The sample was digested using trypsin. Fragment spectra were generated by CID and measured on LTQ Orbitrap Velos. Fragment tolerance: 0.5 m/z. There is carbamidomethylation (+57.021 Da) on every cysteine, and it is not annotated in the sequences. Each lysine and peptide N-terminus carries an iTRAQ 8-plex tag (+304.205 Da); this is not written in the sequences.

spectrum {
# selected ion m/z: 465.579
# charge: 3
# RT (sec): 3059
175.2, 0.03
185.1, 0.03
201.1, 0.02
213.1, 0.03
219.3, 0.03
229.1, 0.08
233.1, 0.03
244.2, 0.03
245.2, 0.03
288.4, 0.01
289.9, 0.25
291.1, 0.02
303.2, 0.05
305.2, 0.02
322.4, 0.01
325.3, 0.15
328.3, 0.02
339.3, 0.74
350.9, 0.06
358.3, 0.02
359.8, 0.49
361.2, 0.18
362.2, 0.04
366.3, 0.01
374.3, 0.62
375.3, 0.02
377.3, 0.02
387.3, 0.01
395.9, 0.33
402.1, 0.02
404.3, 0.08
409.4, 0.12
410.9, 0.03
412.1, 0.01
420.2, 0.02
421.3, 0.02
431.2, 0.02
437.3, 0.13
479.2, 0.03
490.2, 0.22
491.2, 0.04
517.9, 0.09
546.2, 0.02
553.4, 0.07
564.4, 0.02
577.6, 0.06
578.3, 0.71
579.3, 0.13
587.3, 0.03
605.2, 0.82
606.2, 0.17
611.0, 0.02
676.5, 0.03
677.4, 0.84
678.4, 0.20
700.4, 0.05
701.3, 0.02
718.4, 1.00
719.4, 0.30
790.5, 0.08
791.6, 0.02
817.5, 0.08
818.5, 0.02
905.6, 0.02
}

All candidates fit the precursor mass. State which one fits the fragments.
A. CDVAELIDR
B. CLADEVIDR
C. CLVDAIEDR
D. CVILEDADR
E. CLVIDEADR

It is E, CLVIDEADR.

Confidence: 0.99
Peak labels: 175.2 (y1), 289.9 (b2++), 303.2 (y5++), 339.3 (b3++), 359.8 (y6++), 361.2 (y3), 362.2 (y3 isotope), 395.9 (b4++), 409.4 (y7++), 437.3 (a1), 490.2 (y4), 491.2 (y4 isotope), 517.9 (b6++), 553.4 (b7++), 578.3 (b2), 579.3 (b2 isotope), 587.3 (y5-H2O), 605.2 (y5), 606.2 (y5 isotope), 677.4 (b3), 678.4 (b3 isotope), 700.4 (y6-H2O), 701.3 (y6-H2O isotope), 718.4 (y6), 719.4 (y6 isotope), 790.5 (b4), 791.6 (b4 isotope), 817.5 (y7), 818.5 (y7 isotope), 905.6 (b5)